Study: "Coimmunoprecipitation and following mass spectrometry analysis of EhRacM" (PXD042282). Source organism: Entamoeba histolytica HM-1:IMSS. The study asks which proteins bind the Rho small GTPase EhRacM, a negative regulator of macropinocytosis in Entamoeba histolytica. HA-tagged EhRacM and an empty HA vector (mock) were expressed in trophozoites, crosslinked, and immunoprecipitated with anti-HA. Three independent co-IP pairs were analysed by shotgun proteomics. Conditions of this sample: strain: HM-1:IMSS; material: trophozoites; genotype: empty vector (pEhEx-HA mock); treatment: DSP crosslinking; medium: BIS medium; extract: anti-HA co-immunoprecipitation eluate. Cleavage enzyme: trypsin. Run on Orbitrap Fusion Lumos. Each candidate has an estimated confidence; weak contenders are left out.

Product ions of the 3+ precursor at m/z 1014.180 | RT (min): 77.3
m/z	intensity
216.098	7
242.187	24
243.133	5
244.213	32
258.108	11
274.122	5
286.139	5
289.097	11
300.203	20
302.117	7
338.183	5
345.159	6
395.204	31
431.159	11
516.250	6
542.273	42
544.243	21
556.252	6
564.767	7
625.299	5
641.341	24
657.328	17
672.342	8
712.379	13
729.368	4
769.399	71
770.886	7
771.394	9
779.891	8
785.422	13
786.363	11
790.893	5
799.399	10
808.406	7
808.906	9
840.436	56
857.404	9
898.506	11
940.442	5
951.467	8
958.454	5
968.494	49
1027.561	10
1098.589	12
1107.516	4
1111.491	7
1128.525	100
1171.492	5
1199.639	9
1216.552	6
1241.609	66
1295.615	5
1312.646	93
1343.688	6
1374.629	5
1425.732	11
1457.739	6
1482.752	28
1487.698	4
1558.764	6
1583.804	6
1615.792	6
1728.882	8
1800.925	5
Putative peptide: LKPGM[+15.9949]EIIEATSGNTGIALC[+57.0215]QAGAVFGYR, probability 99%
Modifications: oxidation on M5 and carbamidomethylation on C20; Matched intensity: 85%; Cleavages seen: 21 of 28; Precursor neutral mass: 3039.518 Da; Order not fixed by the main ion series: L1-K2, P3-E6, E9-A10, S12-G13, Y28-R29
Peak labels:
216.098	7	internal NT
242.187	24	b2
243.133	5	internal EI
244.213	32	?
258.108	11	?
274.122	5	internal LC[+57.0215]
286.139	5	?
289.097	11	internal C[+57.0215]Q
300.203	20	?
302.117	7	internal PGM[+15.9949]
338.183	5	y2
345.159	6	internal ALC[+57.0215]
395.204	31	y3
431.159	11	internal PGM[+15.9949]E
516.250	6	?
542.273	42	y4
544.243	21	internal PGM[+15.9949]EI
556.252	6	y10-NH3²⁺
564.767	7	y10²⁺
625.299	5	?
641.341	24	y5
657.328	17	internal PGM[+15.9949]EII
672.342	8	b6
712.379	13	y6
729.368	4	b14²⁺
769.399	71	y7
770.886	7	b15-H2O²⁺
771.394	9	b15-H2O²⁺ isotope
779.891	8	b15²⁺
785.422	13	b7
786.363	11	?
790.893	5	?
799.399	10	b16-H2O²⁺
808.406	7	b16²⁺
808.906	9	b16²⁺ isotope
840.436	56	y8
857.404	9	?
898.506	11	b8
940.442	5	?
951.467	8	y9-NH3
958.454	5	?
968.494	49	y9
1027.561	10	?
1098.589	12	b10
1107.516	4	?
1111.491	7	y10-NH3
1128.525	100	y10
1171.492	5	?
1199.639	9	b11
1216.552	6	?
1241.609	66	y11
1295.615	5	y12-NH3
1312.646	93	y12
1343.688	6	b13
1374.629	5	?
1425.732	11	y13
1457.739	6	b14
1482.752	28	y14
1487.698	4	?
1558.764	6	?
1583.804	6	y15
1615.792	6	b16
1728.882	8	b17
1800.925	5	?